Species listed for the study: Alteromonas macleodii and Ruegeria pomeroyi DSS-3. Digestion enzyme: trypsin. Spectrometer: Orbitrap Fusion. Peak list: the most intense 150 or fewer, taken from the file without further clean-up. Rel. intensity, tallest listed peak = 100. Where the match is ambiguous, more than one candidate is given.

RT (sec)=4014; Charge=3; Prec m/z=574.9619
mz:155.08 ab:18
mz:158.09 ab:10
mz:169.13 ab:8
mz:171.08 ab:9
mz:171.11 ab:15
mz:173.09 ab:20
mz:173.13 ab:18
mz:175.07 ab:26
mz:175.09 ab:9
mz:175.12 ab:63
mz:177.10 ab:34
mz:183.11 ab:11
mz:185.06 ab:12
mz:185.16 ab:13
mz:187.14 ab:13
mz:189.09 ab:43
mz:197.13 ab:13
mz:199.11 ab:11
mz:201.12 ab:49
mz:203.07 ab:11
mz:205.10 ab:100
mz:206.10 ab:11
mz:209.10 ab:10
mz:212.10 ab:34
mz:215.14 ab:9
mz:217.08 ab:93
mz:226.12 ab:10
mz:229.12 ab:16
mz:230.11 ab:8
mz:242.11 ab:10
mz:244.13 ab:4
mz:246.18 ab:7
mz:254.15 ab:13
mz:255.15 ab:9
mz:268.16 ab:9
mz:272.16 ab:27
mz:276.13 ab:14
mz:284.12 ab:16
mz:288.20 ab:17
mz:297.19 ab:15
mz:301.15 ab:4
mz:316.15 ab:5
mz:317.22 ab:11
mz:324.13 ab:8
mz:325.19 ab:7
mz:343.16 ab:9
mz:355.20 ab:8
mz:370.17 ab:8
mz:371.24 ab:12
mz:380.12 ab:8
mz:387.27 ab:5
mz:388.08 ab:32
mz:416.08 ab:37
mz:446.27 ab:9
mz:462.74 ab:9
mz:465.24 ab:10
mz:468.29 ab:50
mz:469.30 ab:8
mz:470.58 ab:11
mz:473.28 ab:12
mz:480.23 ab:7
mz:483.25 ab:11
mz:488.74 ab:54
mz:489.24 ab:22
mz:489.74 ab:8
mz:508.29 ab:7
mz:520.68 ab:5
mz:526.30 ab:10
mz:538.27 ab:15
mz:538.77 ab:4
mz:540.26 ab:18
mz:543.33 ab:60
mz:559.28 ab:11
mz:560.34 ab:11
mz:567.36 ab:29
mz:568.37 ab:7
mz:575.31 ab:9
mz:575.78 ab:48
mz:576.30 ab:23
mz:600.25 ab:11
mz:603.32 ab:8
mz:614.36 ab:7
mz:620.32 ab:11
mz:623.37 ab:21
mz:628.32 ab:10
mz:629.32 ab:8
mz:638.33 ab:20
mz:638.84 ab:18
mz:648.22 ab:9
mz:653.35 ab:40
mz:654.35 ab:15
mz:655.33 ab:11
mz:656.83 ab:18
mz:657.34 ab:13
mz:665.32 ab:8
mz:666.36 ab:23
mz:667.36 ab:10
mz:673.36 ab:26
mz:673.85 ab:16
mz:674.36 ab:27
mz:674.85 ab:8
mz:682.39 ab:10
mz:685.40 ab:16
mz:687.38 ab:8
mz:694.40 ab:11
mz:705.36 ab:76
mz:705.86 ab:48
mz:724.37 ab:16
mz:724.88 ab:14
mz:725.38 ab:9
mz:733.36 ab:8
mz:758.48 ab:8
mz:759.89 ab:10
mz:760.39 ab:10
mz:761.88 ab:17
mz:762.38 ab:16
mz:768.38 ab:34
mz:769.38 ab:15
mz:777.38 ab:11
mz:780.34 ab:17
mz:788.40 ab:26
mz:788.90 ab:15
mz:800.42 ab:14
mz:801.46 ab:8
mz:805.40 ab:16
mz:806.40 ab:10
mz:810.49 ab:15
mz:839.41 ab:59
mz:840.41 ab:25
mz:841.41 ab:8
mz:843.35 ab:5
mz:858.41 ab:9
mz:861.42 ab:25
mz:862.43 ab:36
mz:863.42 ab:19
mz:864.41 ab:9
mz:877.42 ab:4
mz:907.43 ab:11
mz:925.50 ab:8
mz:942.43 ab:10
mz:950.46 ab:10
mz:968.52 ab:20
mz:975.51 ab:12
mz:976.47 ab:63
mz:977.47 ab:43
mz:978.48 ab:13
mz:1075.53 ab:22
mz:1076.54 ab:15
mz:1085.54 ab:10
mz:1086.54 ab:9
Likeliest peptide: FGATASLVHADLGGHNR 99%
Modified residues: none | Chemical formula: C74H115N25O23 | Theoretical neutral mass: 1721.8598 Da | Bond coverage: 12 of 16 | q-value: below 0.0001 | From protein: S-adenosyl-L-methionine methyltransferase (SPO0562, Q5LVY3) | Residues: 102-118 | Neutral mass: 1721.864 Da | Stretches of unproven order: S6-L7, G13-N16
Explained peaks:
  205.10 b2
  976.47 y9
  175.12 y1
  839.41 y8
  488.74 y9++
  977.47 y9 M+1
  653.35 y6
  768.38 y7
  177.10 a2
  212.10 int. GAT-H2O
  272.16 int. ASL
  788.40 y16++
  840.41 y8 M+1
  1075.53 y10
  489.24 y9++ M+1
  638.33 y12++
  540.26 y5
  638.84 y12++ M+1
  673.85 y13++
  724.37 y14++
  788.90 y16++ M+1
  654.35 y6 M+1
  538.27 y10++
  769.38 y7 M+1
  276.13 b3
  978.48 y9 M+2
  254.15 int. ASL-H2O
  483.25 y14+++
  206.10 b2 M+1
  760.39 y15++ M+1
  158.09 y1-NH3
  759.89 y15++
  226.12 int. ATA-H2O
  343.16 int. DLGG
  489.74 y9++ M+2
  841.41 y8 M+2
  324.13 int. HAD
  230.11 int. GAT
  480.23 y9-NH3++
  538.77 y10++ M+1
  244.13 int. ATA
  301.15 int. GATA